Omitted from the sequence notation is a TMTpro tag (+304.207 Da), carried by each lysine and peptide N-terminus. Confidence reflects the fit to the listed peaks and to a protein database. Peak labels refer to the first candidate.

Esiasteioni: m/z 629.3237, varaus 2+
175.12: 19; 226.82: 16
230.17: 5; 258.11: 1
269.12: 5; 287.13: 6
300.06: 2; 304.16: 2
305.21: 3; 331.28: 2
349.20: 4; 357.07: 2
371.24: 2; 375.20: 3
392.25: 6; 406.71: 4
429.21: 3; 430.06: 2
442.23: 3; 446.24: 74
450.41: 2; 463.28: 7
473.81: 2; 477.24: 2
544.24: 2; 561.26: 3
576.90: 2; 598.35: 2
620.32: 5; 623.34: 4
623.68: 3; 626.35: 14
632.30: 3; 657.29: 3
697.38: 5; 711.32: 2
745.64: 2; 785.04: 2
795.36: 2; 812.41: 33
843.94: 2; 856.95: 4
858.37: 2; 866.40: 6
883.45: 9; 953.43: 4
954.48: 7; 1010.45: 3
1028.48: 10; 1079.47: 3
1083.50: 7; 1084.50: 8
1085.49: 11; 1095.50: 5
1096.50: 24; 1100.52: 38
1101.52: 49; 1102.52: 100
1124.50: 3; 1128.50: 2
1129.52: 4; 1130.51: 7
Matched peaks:
* 175.12 = y1
* 258.11 = int AN[+0.9840]A
* 287.13 = y2-NH3
* 304.16 = y2
* 305.21 = intact tag
* 375.20 = y3
* 392.25 = b1
* 429.21 = y4-NH3
* 446.24 = y4
* 463.28 = b2
* 544.24 = y5-NH3
* 561.26 = y5
* 598.35 = a3
* 620.32 = precursor-H2O 2+
* 626.35 = b3
* 632.30 = y6
* 697.38 = b4
* 795.36 = y7
* 812.41 = b5
* 866.40 = y8
* 883.45 = b6
* 954.48 = b7
Candidate: SAYAN[+0.9840]AAER (confidence 0.99)
Formula: C47[13C]7H85N13[15N]2O19
Monoisotopic mass: 1256.6322 Da
Error: +0.5 ppm
Explained intensity: 38%
Observed mass: 1256.633 Da

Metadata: Proteins were proteolysed with trypsin. Acquisition instrument: Orbitrap Fusion Lumos.